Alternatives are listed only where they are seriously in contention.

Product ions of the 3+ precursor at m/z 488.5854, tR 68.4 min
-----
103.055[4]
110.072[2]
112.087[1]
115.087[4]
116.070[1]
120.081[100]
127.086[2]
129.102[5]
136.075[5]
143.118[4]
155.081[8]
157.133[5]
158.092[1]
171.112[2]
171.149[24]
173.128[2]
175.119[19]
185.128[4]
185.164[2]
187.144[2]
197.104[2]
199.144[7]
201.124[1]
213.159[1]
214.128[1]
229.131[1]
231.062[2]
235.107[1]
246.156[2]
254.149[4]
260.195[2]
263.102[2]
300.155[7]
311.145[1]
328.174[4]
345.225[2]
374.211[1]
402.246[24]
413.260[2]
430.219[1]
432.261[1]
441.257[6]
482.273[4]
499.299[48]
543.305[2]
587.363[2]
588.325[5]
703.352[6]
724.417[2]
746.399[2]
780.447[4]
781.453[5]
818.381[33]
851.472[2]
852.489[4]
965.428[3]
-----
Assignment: GRNLFDDFPGVAR, probability 0.99
PTMs: none | Explained intensity: 72% | Backbone bonds with an ion: 11 of 12 | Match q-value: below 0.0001 | Measured neutral mass: 1462.734 Da | Residues the ladder does not order: G1-R2
Annotation: 175.119 [y1+] | 246.156 [y2+] | 345.225 [y3+] | 402.246 [y4+] | 499.299 [y5+] | 214.128 [b2+] | 328.174 [b3+] | 441.257 [b4+] | 588.325 [b5+] | 703.352 [b6+] | 818.381 [b7+] | 158.092 [y1-NH3+] | 229.131 [y2-NH3+] | 482.273 [y5-NH3+] | 197.104 [b2-NH3+] | 311.145 [b3-NH3+] | 413.260 [a4+] | 127.086 [internal PG-CO] | 143.118 [internal VA-CO] | 155.081 [internal PG] | 171.112 [internal VA] | 231.062 [internal DD] | 235.107 [internal FD-CO] | 254.149 [internal PGV] | 263.102 [internal FD] | 112.087 [imm. R-NH3] | 120.081 [imm. F]

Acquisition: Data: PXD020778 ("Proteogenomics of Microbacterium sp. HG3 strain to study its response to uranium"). The origin of the sample is Microbacterium sp. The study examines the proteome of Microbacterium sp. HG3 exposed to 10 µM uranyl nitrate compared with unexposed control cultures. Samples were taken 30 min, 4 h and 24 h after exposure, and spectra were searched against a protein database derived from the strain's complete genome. Sample details: strain: HG3. The peptides come from proteins digested with trypsin. Spectra from Q Exactive HF.